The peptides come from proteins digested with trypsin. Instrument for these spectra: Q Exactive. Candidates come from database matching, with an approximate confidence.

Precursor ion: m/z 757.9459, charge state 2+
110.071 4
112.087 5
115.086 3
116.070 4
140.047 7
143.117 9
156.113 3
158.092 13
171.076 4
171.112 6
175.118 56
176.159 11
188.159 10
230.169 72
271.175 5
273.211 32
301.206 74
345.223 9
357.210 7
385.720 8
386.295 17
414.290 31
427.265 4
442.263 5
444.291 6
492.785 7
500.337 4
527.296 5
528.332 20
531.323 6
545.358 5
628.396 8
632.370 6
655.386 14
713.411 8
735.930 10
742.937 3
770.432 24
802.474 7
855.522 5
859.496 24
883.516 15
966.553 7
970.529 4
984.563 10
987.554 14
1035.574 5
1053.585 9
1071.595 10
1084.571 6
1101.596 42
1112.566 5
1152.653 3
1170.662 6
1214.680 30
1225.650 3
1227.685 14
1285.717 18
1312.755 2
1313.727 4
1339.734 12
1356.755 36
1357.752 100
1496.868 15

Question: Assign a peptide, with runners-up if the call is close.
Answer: (tmt)-AINQGGLTSVGIR (very high)

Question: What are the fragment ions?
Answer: 175.118 = y1 | 345.223 = y3 | 444.291 = y4 | 531.323 = y5 | 632.370 = y6 | 802.474 = y8 | 859.496 = y9 | 987.554 = y10 | 1101.596 = y11 | 1214.680 = y12 | 301.206 = b1 | 414.290 = b2 | 528.332 = b3 | 713.411 = b5 | 770.432 = b6 | 883.516 = b7 | 984.563 = b8 | 1071.595 = b9 | 1170.662 = b10 | 1227.685 = b11 | 158.092 = y1-NH3 | 271.175 = y2-NH3 | 427.265 = y4-NH3 | 970.529 = y10-NH3 | 1084.571 = y11-NH3 | 966.553 = b8-H2O | 1053.585 = b9-H2O | 1152.653 = b10-H2O | 273.211 = a1 | 386.295 = a2 | 500.337 = a3 | 855.522 = a7 | 143.117 = int. GL-CO | 171.112 = int. GL | 357.210 = int. SVGI | 112.087 = imm(R-NH3) | 230.169 = intact tag

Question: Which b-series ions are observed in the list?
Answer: b1, b2, b3, b5, b6, b7, b8, b9, b10 and b11.

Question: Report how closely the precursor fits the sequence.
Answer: That is an error of -0.5 ppm, since the calculated m/z is 757.9462.